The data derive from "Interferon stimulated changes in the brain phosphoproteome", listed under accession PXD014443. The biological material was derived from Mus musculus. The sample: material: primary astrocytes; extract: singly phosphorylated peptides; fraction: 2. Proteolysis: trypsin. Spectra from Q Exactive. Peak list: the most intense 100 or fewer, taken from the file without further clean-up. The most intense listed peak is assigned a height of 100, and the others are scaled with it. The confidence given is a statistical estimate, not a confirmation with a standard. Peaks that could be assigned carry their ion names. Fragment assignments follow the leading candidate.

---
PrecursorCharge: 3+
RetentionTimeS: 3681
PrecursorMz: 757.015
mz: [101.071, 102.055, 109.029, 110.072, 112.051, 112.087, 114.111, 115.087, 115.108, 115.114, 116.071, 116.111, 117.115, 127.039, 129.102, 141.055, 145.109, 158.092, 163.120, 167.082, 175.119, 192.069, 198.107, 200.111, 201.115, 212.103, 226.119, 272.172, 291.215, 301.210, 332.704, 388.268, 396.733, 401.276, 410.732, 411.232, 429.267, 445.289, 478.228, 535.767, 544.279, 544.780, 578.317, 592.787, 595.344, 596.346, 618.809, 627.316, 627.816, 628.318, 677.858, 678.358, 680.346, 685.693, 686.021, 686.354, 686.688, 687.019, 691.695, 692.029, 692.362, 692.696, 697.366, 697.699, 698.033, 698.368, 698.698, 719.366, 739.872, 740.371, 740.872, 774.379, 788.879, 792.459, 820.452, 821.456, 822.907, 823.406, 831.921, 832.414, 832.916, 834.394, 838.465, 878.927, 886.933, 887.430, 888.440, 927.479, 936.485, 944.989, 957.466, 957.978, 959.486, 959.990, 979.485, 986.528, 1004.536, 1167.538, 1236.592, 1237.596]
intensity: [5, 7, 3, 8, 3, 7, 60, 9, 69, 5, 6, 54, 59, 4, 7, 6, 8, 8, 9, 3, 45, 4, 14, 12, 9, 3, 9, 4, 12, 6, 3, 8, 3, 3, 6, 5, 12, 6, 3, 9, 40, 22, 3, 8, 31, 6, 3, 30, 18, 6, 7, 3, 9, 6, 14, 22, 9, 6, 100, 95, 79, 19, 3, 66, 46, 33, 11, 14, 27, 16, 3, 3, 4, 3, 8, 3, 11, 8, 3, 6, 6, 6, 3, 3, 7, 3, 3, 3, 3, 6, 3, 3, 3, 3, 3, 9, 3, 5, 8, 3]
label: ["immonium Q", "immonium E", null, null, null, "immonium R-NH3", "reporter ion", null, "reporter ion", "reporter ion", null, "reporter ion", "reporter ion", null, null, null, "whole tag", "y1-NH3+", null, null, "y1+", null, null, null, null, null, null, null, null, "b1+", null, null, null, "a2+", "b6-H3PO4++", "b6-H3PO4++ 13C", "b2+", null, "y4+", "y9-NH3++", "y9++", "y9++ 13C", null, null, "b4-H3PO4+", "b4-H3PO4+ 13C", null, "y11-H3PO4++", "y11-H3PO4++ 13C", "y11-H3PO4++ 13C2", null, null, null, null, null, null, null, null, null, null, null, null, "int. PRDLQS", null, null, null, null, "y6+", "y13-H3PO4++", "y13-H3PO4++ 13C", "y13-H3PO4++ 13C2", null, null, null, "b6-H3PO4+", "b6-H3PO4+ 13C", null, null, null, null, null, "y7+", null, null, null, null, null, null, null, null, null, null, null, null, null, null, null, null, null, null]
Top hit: [iTRAQ4plex]-RQPS[Phospho]PQPS[Phospho]PRDLQSSER, confident
Mods: an iTRAQ 4-plex tag on the N-terminus, phosphorylation on S4 and phosphorylation on S8
Monoisotopic mass: 2268.0171 Da
Cleavages seen: 7 of 16
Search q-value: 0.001
From protein: Serine/arginine repetitive matrix protein 2 (Srrm2, Q8BTI8)
Precursor neutral mass: 2268.023 Da